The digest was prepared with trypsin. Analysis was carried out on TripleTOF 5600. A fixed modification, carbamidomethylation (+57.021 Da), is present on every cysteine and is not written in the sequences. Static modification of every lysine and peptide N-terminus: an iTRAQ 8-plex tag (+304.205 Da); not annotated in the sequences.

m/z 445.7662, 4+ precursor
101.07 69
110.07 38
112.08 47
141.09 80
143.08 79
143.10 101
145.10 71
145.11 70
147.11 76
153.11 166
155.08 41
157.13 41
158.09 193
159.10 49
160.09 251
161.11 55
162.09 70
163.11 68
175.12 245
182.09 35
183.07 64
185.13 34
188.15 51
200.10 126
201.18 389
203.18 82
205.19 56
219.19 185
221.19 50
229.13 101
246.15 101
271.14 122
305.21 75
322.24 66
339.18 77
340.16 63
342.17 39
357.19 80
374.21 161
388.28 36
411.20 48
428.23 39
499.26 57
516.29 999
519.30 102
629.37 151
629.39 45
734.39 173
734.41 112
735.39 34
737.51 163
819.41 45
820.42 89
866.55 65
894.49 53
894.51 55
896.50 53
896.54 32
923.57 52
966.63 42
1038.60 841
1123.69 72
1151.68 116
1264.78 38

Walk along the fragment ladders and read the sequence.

Precursor at m/z 445.7662 and 4+, hence neutral mass 1779.036 Da.

The y series is read from the C-terminus and starts from water plus a proton (19.018):
y1 175.12: +156.10 = R
y2 246.15: +71.03 = A
y3 374.21: +128.06 = Q
y5 516.29: +142.08 = tentatively A + A
y6 629.37: +113.08 = L/I
Last y ion to whole peptide (MH+): 1150.67 = a stretch of undetermined residues

b ladder from the N-terminus, baseline proton = 1.007:
b1 737.51: +736.50 = K(+304.21) with the terminal +304.21
b2 866.55: +129.04 = E
b3 923.57: +57.02 = G
b4 1038.60: +115.03 = D
b5 1151.68: +113.08 = L/I
b6 1264.78: +113.10 = L/I

So far the sequence reads KEGDLL(142.08 Da)QAR, with masses in place of the unread parts. Each L may be isoleucine.

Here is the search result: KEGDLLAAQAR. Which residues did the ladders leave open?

The gap of 142.08 is AA, calculated 142.074.
Calculated mass 1779.046 Da; observed 1779.036 Da.

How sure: firm
Identified fragments: 516.29 y(5) | 1038.60 b(4) | 175.12 y(1) | 158.09 y(1)-NH3 | 737.51 b(1) | 374.21 y(3) | 629.37 y(6) | 200.10 int(AQ) | 271.14 int(AAQ) | 1151.68 b(5) | 246.15 y(2) | 229.13 y(2)-NH3 | 357.19 y(3)-NH3 | 305.21 cleaved tag | 1123.69 a(5) | 101.07 imm Q | 866.55 b(2) | 499.26 y(5)-NH3 | 896.50 y(9)-H2O | 923.57 b(3) | 157.13 int(LA-CO) | 342.17 int(AAQA) | 428.23 y(4)-NH3 | 1264.78 b(6) | 185.13 int(LA)